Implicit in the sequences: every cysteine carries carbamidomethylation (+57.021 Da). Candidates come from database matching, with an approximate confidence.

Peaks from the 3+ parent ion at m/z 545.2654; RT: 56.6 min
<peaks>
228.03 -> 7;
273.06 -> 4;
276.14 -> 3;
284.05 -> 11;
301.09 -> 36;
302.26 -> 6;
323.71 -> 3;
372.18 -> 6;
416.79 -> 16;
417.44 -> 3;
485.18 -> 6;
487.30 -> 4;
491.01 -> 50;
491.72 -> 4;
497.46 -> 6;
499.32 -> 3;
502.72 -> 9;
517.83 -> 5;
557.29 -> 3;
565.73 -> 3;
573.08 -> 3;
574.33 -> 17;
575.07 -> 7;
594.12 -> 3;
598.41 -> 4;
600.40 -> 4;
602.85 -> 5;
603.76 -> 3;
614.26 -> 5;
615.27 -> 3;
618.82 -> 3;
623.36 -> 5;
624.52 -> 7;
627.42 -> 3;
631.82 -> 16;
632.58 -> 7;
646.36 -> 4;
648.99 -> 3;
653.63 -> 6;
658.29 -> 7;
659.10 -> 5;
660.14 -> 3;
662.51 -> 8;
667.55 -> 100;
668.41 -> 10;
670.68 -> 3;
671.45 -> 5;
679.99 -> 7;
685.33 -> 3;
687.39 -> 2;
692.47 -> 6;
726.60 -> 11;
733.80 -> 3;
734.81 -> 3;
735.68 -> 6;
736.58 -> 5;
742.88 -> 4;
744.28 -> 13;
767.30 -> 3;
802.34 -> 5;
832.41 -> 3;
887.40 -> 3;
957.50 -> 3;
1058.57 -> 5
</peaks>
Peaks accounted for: [(276.14, "y2 +KE"), (646.36, "y5 +RIT"), (832.41, "y7 +AD"), (416.79, "y7^2"), (517.83, "y9^2 +SD"), (574.33, "y10^2 +L"), (631.82, "y11^2 +D"), (667.55, "y12^2 +A"), (491.01, "y13^3 +H"), (301.09, "b2 +YH"), (372.18, "b3 +A"), (487.30, "b4 +D"), (600.40, "b5 +L"), (687.39, "b6 +S"), (802.34, "b7 +D"), (679.99, "b12^2"), (284.05, "b2-NH3"), (744.28, "b13^2 or y6-NH3")]
Best hit: YHADLSDADRITKE 99%
Mods: none; Formula: C69H108N20O26; Theoretical neutral mass: 1632.7744 Da; Intensity explained: 58%; Backbone bonds with an ion: 9 of 13; Protein's organism: Schizosaccharomyces pombe; Precursor neutral mass: 1632.774 Da; Order not fixed by the main ion series: A8-D9, R10-T12, K13-E14

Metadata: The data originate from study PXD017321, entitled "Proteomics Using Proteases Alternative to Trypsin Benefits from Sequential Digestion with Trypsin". Sample: Schizosaccharomyces pombe OY26. Cells lysed in RIPA with protease inhibitors, short in-gel run on 4-12% Bis-Tris gel, reduction/alkylation, in-gel digestion (AspN or GluC, 16 h), C18 StageTip desalting; nanoLC C18 110 min gradient, Orbitrap Elite, top-20 CID in ion trap. Conditions of this sample: strain: oy26; material: whole cell lysate; extract: in-gel digest with GluC. The sample was digested using Glu-C. Instrument and fragmentation method: LTQ Orbitrap Elite, CID. Fragments were measured at unit resolution, so match them within 0.5 m/z.